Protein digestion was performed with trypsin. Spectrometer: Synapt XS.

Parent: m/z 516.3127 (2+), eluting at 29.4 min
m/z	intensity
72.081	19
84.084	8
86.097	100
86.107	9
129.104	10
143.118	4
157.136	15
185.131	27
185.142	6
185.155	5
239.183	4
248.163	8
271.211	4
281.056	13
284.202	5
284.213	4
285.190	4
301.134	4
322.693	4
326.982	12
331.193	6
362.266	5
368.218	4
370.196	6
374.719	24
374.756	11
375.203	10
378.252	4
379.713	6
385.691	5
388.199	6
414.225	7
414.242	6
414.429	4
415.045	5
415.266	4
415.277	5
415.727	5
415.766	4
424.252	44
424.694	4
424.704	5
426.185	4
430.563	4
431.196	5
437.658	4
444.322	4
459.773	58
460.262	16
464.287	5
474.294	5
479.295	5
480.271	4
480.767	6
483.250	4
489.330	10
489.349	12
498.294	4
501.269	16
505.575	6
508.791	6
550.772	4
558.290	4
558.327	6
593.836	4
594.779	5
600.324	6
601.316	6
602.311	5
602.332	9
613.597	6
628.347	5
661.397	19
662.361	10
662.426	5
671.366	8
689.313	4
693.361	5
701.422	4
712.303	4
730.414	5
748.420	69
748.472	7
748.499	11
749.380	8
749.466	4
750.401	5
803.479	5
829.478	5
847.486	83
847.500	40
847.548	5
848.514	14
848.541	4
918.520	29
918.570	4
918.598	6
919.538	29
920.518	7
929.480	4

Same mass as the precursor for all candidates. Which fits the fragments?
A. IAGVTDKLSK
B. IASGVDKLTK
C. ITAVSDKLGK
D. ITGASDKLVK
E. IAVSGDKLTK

Candidate E: IAVSGDKLTK. The number of matched b and y ions is 5 for A, 8 for B, 2 for C, 2 for D and 13 for E.

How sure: very high
Fragment assignments: 86.10 = imm. L/I, 847.49 = y8, 748.42 = y7, 459.77 = y9^2, 424.25 = y8^2, 918.52 = y9, 185.13 = b2, 374.72 = y7^2, 661.40 = y6, 72.08 = imm. V, 157.14 = a2, 489.35 = y4, 129.10 = y1-18, 671.37 = b7, 248.16 = y2, 414.24 = int(GDKL), 331.19 = y6^2, 829.48 = y8-18, 730.41 = y7-18, 284.20 = b3, 415.73 = y8-17^2, 322.69 = y6-17^2